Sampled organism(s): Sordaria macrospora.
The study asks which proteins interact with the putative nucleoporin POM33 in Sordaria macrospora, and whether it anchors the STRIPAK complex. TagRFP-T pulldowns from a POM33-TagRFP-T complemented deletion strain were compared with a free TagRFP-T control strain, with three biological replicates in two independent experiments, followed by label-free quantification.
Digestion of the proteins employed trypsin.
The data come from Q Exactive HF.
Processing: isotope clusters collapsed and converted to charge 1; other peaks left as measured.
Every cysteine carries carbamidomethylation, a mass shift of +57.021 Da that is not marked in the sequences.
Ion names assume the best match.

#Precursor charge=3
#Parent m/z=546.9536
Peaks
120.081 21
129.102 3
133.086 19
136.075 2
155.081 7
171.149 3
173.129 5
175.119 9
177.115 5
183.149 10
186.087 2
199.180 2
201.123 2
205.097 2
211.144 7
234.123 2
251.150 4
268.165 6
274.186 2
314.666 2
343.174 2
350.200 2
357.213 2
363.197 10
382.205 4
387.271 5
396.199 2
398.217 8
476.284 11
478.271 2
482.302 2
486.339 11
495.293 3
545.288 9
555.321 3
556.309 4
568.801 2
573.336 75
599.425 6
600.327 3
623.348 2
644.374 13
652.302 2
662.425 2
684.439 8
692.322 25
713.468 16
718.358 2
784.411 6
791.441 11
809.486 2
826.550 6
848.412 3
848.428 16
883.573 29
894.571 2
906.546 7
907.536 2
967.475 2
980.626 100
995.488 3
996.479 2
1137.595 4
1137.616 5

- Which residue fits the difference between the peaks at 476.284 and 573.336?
  Delta = 97.052; match: proline (P) (residue mass 97.053).

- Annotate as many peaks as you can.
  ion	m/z
y1	175.119
y3	363.197
y4	476.284
y5	573.336
y6	644.374
y7	791.441
b2	251.150
b3	398.217
b4	545.288
b5	692.322
b6++	396.199
b7	848.412
b8	995.488
y5-H2O	555.321
y5-NH3	556.309
b7-CH4SO	784.411
F immonium	120.081

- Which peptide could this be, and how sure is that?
  LHFFM[Oxidation]VGFAPLTSR
Certainty: firm
Competing matches: none in contention

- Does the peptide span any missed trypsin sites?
  No site was missed.

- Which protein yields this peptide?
  Tubulin beta chain (SMACR_00640, A0A8S8ZB69), residues 217 to 230 (other genes whose proteins hold it: 1).

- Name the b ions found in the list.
  b2, b3, b4, b5, b6, b7 and b8.

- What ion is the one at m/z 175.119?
  The ion y1 accounts for m/z 175.119: the last residue (R), charge 1+.